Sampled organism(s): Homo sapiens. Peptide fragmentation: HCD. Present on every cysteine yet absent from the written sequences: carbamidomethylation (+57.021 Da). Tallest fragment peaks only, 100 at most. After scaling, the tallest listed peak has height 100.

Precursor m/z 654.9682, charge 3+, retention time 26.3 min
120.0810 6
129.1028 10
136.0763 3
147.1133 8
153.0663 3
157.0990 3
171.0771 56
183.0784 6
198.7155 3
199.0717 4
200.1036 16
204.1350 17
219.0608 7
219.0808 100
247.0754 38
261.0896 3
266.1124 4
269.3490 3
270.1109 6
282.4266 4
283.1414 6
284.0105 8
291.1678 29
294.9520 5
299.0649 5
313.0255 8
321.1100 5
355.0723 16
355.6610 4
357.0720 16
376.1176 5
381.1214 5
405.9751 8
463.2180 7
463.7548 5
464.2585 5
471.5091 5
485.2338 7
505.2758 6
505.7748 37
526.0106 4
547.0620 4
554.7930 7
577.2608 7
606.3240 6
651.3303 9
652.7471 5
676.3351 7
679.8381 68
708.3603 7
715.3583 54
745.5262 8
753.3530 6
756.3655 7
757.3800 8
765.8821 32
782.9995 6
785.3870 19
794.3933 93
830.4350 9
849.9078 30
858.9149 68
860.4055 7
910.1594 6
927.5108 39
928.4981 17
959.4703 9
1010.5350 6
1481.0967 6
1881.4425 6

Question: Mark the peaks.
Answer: {"y1 +K": 147.1133, "y2 +G": 204.1350, "y3 +S": 291.1678, "y5 +GD": 463.2180, "y6 +N": 577.2608, "y7 +V": 676.3351, "y13^2": 651.3303, "y14^2 +G": 679.8381, "y15^2 +A": 715.3583, "y16^2 +T": 765.8821, "y17^2 +G": 794.3933, "y18^2 +E": 858.9149, "b2 +N(deam)M": 247.0754, "b3 +E": 376.1176, "y1-H2O": 129.1028, "y8-H2O": 757.3800, "y17-H2O^2": 785.3870, "y18-H2O^2": 849.9078, "a2": 219.0808, "internal-ME": 261.0896}

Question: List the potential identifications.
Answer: N(deam)MEGTAGGERPSVVNGDSGK, probability 0.99

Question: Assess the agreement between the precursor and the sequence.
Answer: The m/z calculates to 654.9656, so the error is +4.0 ppm.